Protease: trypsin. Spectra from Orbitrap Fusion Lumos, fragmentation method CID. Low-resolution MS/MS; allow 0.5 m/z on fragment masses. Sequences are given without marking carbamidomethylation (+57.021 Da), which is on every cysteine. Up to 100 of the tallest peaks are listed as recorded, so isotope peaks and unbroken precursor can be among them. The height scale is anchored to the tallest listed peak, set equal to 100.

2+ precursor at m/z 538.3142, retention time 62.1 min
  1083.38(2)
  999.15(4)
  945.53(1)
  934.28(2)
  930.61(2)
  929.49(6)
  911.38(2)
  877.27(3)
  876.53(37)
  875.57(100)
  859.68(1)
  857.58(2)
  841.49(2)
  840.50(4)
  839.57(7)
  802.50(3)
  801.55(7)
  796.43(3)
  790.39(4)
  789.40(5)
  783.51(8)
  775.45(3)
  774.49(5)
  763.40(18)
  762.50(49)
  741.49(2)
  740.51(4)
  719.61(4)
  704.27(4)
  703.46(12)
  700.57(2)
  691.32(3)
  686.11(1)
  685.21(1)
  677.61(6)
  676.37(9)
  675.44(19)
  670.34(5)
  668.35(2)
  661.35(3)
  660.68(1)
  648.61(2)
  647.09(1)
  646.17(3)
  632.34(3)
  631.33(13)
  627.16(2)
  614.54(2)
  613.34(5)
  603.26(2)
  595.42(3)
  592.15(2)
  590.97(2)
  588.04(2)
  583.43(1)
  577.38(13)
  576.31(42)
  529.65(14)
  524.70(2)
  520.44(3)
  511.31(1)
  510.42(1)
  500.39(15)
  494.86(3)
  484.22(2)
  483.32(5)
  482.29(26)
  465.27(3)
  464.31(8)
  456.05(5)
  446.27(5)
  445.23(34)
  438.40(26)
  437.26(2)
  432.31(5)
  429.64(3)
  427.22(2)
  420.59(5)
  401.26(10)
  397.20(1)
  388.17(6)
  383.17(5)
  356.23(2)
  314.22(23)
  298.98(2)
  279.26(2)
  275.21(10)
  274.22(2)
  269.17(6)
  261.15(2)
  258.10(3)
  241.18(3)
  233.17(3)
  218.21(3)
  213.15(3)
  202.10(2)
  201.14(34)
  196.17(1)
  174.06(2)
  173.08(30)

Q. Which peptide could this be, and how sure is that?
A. SILSVMGLGAK 0.99

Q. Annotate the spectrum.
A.
173.08 → a2
201.14 → b2
218.21 → y2
275.21 → y3
314.22 → b3
383.17 → b4-H2O
401.26 → b4
438.40 → y9^2+
445.23 → y5
446.27 → y5 13C
482.29 → b5-H2O
483.32 → b5-H2O 13C
494.86 → y10^2+
500.39 → b5
529.65 → precursor-H2O^2+
576.31 → y6
577.38 → y6 13C
613.34 → b6-H2O
614.54 → b6-H2O 13C
631.33 → b6
632.34 → b6 13C
670.34 → b7-H2O
675.44 → y7
676.37 → y7 13C
762.50 → y8
763.40 → y8 13C
783.51 → b8-H2O
801.55 → b8
802.50 → b8 13C
875.57 → y9
876.53 → y9 13C
929.49 → b10
930.61 → b10 13C

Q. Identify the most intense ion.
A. m/z 875.57 is assigned as y9, that is, the last 9 residues (LSVMGLGAK), charge 1+.

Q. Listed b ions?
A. b2, b3, b4, b5, b6, b8 and b10.

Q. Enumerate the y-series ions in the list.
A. y2, y3, y5, y6, y7, y8, y9 and y10.

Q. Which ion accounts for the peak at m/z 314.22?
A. Peak at m/z 314.22, assigned b3: the first 3 residues (SIL), charge 1+.